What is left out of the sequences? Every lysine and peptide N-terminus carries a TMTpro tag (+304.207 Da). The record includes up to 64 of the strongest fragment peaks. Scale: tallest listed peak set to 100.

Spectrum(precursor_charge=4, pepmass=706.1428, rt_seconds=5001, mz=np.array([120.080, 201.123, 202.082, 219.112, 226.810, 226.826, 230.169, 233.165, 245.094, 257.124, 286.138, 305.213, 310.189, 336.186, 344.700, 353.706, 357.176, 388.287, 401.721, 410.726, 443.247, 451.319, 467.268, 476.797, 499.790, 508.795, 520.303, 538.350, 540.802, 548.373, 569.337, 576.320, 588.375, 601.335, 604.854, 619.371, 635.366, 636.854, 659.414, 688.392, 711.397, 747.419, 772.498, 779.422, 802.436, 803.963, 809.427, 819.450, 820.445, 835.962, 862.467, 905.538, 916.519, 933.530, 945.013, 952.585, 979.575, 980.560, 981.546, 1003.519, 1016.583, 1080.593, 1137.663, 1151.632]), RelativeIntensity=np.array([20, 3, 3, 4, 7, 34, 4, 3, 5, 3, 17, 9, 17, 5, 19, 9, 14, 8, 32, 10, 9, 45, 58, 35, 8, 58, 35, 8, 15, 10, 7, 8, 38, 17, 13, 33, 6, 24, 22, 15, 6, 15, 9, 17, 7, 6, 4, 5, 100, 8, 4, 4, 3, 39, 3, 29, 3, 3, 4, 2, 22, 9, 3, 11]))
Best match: TNVSNIFAIGDIAGQPM(ox)LAHK, probability 0.99
PTMs: oxidation on M17; Molecular formula: C113[13C]14H207N29[15N]4O36S; Theoretical neutral mass: 2820.5453 Da; Protein match: Dihydrolipoyl dehydrogenase (pdhD, Q6MPR7); Location: 302-322
Fragment matches: 451.319: y1 +K; 588.375: y2 +H; 659.414: y3 +A; 772.498: y4 +L; 1016.583: y6 +PM(ox); 508.795: y6++; 601.335: y8++ +GQ; 636.854: y9++ +A; 779.422: y12++ +GDI; 835.962: y13++ +I; 945.013: y15++ +FA; 576.320: y19++++; 520.303: b2 +TN; 619.371: b3 +V; 820.445: b5 +SN; 933.530: b6 +I; 1080.593: b7 +F; 1151.632: b8 +A; 952.585: y6-CH4SO; 476.797: y6-CH4SO++; 1137.663: y8-CH4SO; 569.337: y8-CH4SO++; 604.854: y9-CH4SO++; 747.419: y12-CH4SO++; 803.963: y13-CH4SO++; 862.467: y14-H2O++; 688.392: b4-H2O; 802.436: b5-H2O; 905.538: a6; 202.082: internal SN; 219.112: internal FA; 245.094: internal PM(ox); 257.124: internal AGQ; 286.138: internal IGD; 357.176: internal AIGD; 120.080: Imm-F; 305.213: tag ion

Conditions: The biological source of the sample is Bdellovibrio bacteriovorus HD100. Digestion enzyme: trypsin. The mass spectrometer was Orbitrap Fusion Lumos.